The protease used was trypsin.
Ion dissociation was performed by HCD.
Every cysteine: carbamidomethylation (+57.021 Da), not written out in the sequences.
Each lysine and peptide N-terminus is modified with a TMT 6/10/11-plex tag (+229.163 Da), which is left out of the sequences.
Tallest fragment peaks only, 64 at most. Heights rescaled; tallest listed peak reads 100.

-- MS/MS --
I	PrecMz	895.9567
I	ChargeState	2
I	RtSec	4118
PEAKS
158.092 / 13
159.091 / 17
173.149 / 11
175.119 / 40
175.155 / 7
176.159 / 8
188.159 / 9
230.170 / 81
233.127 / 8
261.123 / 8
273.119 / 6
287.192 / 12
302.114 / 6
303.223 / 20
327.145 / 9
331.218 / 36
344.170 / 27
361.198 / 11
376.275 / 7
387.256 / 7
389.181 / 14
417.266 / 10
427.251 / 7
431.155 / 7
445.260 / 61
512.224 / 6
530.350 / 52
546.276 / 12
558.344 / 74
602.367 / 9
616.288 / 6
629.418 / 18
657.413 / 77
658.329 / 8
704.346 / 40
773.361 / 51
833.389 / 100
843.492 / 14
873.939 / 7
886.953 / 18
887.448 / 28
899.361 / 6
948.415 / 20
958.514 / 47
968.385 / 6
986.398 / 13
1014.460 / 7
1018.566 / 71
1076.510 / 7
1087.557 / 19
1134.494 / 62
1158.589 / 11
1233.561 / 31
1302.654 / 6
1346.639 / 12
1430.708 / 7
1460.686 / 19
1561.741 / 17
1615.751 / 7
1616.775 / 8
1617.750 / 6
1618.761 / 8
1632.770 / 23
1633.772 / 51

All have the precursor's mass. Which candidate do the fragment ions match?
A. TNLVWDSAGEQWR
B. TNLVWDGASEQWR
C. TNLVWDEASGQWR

Result: C, TNLVWDEASGQWR.

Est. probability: 99%
Assigned peaks: 175.119 = y1, 361.198 = y2, 546.276 = y4, 704.346 = y6, 833.389 = y7, 948.415 = y8, 1134.494 = y9, 1233.561 = y10, 1346.639 = y11, 1460.686 = y12, 331.218 = b1, 445.260 = b2, 558.344 = b3, 657.413 = b4, 843.492 = b5, 958.514 = b6, 1087.557 = b7, 1158.589 = b8, 1302.654 = b10, 1430.708 = b11, 1616.775 = b12, 158.092 = y1-NH3, 344.170 = y2-NH3, 616.288 = y5-NH3, 427.251 = b2-H2O, 303.223 = a1, 417.266 = a2, 530.350 = a3, 629.418 = a4, 886.953 = p-H2O++, 887.448 = p-NH3++, 273.119 = internal SGQ, 302.114 = internal WD, 431.155 = internal WDE, 159.091 = imm W, 230.170 = tag ion